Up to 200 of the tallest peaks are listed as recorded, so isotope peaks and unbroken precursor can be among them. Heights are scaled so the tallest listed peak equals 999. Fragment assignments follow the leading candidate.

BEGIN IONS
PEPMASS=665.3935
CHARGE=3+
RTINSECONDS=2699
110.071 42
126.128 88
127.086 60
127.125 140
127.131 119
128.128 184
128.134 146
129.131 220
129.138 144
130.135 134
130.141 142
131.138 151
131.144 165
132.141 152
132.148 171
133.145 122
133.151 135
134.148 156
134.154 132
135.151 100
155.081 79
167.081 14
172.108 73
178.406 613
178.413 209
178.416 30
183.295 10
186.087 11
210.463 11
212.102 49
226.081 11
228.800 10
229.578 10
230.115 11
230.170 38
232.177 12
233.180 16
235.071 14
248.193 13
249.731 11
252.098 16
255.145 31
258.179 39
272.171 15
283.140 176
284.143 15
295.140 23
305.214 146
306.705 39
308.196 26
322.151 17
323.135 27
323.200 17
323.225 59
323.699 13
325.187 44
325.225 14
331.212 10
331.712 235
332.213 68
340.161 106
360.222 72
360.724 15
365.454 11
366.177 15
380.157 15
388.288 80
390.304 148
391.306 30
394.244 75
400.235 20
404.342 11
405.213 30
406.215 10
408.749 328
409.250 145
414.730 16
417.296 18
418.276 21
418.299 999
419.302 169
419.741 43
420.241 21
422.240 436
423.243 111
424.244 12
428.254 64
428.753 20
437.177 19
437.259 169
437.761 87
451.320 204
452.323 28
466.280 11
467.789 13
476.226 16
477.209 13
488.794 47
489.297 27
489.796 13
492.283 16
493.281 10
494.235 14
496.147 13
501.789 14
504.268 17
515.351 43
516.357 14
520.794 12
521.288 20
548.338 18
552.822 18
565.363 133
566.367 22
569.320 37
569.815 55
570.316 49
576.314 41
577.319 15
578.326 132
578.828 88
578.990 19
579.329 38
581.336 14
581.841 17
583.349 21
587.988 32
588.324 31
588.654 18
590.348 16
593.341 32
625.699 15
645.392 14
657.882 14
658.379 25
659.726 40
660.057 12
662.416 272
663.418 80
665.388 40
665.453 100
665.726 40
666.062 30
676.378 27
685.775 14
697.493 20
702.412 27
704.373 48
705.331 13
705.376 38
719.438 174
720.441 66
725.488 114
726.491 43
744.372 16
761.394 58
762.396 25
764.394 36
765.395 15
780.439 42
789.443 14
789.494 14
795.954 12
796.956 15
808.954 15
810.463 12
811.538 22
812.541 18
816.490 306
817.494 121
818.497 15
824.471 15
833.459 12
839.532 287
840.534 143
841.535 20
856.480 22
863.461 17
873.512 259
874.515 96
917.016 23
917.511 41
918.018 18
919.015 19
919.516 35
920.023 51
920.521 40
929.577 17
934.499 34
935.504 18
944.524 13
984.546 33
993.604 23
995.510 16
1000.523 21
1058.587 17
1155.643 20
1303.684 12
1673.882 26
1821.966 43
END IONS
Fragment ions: 126.128 reporter ion | 127.086 internal PG-CO | 127.125 reporter ion | 127.131 reporter ion | 128.128 reporter ion | 128.134 reporter ion | 129.131 reporter ion | 129.138 reporter ion | 130.135 reporter ion | 130.141 reporter ion | 131.138 reporter ion | 131.144 reporter ion | 132.141 reporter ion | 132.148 reporter ion | 133.145 reporter ion | 133.151 reporter ion | 134.148 reporter ion | 134.154 reporter ion | 135.151 reporter ion | 155.081 internal PG | 186.087 internal GQ | 212.102 internal NP | 283.140 internal PGQ | 284.143 internal PGQ+i | 305.214 whole tag | 308.196 internal PPL | 323.200 y(3)-NH3(2+) | 323.699 y(3)-NH3(2+)+i | 325.187 internal PLN | 331.712 y(3)(2+) | 332.213 y(3)(2+)+i | 340.161 internal PGQG | 360.222 y(4)(2+) | 360.724 y(4)(2+)+i | 366.177 internal PGPN | 390.304 a(1) | 391.306 a(1)+i | 400.235 y(5)-NH3(2+) | 408.749 y(5)(2+) | 409.250 y(5)(2+)+i | 418.299 b(1) | 419.302 b(1)+i | 422.240 internal PPLN | 423.243 internal PPLN+i | 424.244 internal PPLN+2i | 437.259 y(6)(2+) | 437.761 y(6)(2+)+i | 451.320 y(1) | 452.323 y(1)+i | 494.235 internal PGQGPG | 515.351 b(2) | 516.357 b(2)+i | 521.288 y(8)-NH3(2+) | 548.338 y(2)-NH3 | 565.363 y(2) | 566.367 y(2)+i | 569.815 y(9)-NH3(2+) | 570.316 y(9)-NH3(2+)+i | 576.314 internal PPLNPG | 577.319 internal PPLNPG+i | 578.326 y(9)(2+) | 578.828 y(9)(2+)+i | 579.329 y(9)(2+)+2i | 645.392 y(3)-NH3 | 662.416 y(3) | 663.418 y(3)+i | 697.493 a(4) | 702.412 y(4)-NH3 | 719.438 y(4) | 720.441 y(4)+i | 725.488 b(4) | 726.491 b(4)+i | 811.538 a(5) | 812.541 a(5)+i | 816.490 y(5) | 817.494 y(5)+i | 818.497 y(5)+2i | 839.532 b(5) | 840.534 b(5)+i | 841.535 b(5)+2i | 856.480 y(6)-NH3 | 873.512 y(6) | 874.515 y(6)+i | 984.546 y(7)-NH3 | 993.604 b(7) | 1058.587 y(8) | 1155.643 y(9)
ID: [TMTpro]-IPPLNPGQGPGPNK[TMTpro]
Reliability: very high
Mods: a TMTpro tag on the N-terminus and a TMTpro tag on K14 | Molecular formula: C78[13C]14H150N20[15N]4O24 | Calculated mass: 1993.1606 Da | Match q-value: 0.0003 | Protein's organism: Homo sapiens | Order not shown by the fragments: P3-L4

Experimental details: The material is from Homo sapiens. Sample details: strain: HCT116; material: cell lysate; extract: soluble fraction after 48-58 °C heat gradient; multiplexed treatments: water control, O-acetyl-ADP-ribose, ADP-ribose, nicotinamide, NAD, AMP (1 mM each). Proteolytic enzyme: trypsin. The spectra come from Orbitrap Fusion Lumos, and fragmentation was by HCD.